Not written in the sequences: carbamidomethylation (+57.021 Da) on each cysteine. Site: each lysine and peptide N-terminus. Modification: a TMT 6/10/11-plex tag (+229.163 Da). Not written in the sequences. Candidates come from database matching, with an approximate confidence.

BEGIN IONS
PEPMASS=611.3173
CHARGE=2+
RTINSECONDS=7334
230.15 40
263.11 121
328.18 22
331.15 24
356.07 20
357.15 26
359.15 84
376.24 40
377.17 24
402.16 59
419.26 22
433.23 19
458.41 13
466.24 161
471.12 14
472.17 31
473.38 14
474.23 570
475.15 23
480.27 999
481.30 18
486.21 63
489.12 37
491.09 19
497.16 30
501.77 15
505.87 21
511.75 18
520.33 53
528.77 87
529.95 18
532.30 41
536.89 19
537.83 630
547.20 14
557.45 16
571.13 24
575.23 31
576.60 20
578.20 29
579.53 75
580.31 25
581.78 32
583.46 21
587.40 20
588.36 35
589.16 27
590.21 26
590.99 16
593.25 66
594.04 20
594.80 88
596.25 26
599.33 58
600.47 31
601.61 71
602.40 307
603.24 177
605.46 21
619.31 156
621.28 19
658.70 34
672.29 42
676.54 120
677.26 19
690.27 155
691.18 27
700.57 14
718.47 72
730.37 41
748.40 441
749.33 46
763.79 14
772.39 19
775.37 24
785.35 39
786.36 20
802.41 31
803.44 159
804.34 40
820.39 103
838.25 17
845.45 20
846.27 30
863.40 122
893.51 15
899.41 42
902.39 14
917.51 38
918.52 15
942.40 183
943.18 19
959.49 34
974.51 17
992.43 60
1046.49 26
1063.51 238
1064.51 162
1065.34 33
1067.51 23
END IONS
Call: EDESIRPF
Certainty: 99%
Monoisotopic mass: 1220.6240 Da
Precursor mass error: -3.2 ppm
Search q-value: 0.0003
Order not fixed by the main ion series: none
Ions assigned: {"y2": 263.11, "a1": 331.15, "b1": 359.15, "y3-NH3": 402.16, "y3": 419.26, "b2": 474.23, "b2 isotope": 475.15, "b6^2+": 480.27, "b7^2+": 528.77, "y4": 532.30, "a3": 575.23, "parent-H2O^2+": 602.40, "b3": 603.24, "y5": 619.31, "b4-H2O": 672.29, "b4": 690.27, "b4 isotope": 691.18, "y6-H2O": 730.37, "y6": 748.40, "y6 isotope": 749.33, "a5": 775.37, "b5-H2O": 785.35, "b5-H2O isotope": 786.36, "b5": 803.44, "b5 isotope": 804.34, "y7": 863.40, "b6-NH3": 942.40, "b6": 959.49}

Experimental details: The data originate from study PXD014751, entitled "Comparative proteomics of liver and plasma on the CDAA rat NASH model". Organism of origin: Rattus norvegicus. Sample conditions: strain: Han Wistar (RjHan:WI); time: 12 weeks on diet; diet: CDAA and CSAA animals mixed in one TMT plex. Protein cleavage by trypsin. The mass spectrometer used was Orbitrap Fusion Lumos, with CID as the fragmentation method. Fragment m/z values are accurate only to about 0.5.